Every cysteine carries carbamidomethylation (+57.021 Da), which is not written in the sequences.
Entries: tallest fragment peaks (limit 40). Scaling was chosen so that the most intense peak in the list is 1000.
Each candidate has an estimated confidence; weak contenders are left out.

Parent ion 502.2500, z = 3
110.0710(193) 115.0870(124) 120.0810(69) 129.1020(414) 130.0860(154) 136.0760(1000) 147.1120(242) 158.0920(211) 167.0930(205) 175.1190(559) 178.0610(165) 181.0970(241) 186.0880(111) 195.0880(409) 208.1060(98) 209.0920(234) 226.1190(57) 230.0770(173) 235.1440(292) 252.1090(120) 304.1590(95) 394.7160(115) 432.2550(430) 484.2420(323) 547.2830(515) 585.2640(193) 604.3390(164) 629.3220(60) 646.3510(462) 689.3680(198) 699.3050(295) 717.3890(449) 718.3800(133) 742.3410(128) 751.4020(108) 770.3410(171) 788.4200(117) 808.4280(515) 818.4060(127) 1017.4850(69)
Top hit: QPYVDNAAVDKER - 99%
Modifications: none
Elemental formula: C64H101N19O23
Calculated mass: 1503.7318 Da
Intensity explained: 56%
Backbone bonds with an ion: 9 of 12
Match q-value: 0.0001
From protein: HMG box domain-containing protein (NCU02695, Q7SH34)
Residues: 297-309
Species: Neurospora crassa
Neutral mass: 1503.728 Da
Residues whose order the peaks leave open: Q1-P2, Y3-V4, D5-N6
What each peak is: 136.08 [immonium Y] | 158.09 [y1-NH3+] | 175.12 [y1+] | 186.09 [internal NA] | 208.11 [b2-H2O+] | 209.09 [b2-NH3+] | 226.12 [b2+] | 230.08 [internal DN] | 304.16 [y2+] | 394.72 [y7++] | 432.26 [y3+] | 547.28 [y4+] | 585.26 [b5-H2O+] | 629.32 [y5-NH3+] | 646.35 [y5+] | 699.31 [b6-H2O+] | 717.39 [y6+] | 770.34 [b7-H2O+] | 788.42 [y7+] | 1017.49 [y9+]

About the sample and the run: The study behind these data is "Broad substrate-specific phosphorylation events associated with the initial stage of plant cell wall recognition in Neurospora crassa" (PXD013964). Material from Neurospora crassa was analysed. The protease here was trypsin. The experiment used Q Exactive as its mass spectrometer.